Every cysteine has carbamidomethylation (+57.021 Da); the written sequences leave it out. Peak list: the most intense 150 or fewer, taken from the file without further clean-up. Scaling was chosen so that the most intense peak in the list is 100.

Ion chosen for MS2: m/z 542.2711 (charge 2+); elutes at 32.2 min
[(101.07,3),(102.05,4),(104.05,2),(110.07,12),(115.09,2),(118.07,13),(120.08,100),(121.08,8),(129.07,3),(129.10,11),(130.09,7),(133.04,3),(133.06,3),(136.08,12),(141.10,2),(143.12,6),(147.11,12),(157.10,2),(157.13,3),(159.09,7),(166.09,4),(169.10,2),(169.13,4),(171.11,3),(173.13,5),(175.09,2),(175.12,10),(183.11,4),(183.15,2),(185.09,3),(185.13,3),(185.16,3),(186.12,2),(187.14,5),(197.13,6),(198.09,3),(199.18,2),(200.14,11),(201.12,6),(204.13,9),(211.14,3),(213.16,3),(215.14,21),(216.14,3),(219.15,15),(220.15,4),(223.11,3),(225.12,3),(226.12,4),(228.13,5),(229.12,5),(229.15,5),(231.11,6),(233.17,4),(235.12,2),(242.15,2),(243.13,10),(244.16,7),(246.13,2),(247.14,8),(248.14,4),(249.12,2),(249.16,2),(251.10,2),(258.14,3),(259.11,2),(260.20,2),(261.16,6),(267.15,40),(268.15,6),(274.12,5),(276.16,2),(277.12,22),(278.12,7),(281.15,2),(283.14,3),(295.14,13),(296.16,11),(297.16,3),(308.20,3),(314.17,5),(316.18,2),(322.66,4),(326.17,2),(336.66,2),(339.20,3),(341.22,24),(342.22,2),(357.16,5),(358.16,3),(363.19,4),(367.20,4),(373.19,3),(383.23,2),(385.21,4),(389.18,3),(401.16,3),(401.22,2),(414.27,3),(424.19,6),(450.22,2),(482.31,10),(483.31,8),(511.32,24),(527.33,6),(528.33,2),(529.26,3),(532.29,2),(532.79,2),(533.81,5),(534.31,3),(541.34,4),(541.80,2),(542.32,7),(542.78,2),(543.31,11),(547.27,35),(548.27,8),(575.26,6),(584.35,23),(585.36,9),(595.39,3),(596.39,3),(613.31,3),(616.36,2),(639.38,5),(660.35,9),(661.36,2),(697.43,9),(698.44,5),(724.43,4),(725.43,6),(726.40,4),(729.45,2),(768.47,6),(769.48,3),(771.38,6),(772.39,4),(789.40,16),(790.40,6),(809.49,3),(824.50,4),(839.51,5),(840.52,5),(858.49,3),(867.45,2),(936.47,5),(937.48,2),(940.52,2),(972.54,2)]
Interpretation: FFELPSSEK (0.99)
Share of listed intensity explained: 33%
Backbone bonds with an ion: 8 of 8
Interpreted peaks: 120.08 [immonium F], 267.15 [a2], 547.27 [y5], 789.40 [y7], 295.14 [b2], 147.11 [y1], 129.10 [y1-H2O], 660.35 [y6], 121.08 [immonium F M+1], 548.27 [y5 M+1], 130.09 [y1-NH3], 268.15 [a2 M+1], 424.19 [b3], 790.40 [y7 M+1], 771.38 [y7-H2O], 936.47 [y8], 363.19 [y3], 385.21 [LPSS internal], 772.39 [y7-H2O M+1], 102.05 [immonium E], 529.26 [y5-H2O], 258.14 [y2-H2O], 661.36 [y6 M+1], 450.22 [y4], 937.48 [y8 M+1], 276.16 [y2]

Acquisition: The sample was obtained from Arabidopsis thaliana. Experimental condition: material: anthers; time: flower stage 12-15; genotype: wild type; extract: anti-FLAG immunoprecipitation. Digestion enzyme: trypsin. Acquired on LTQ with HCD.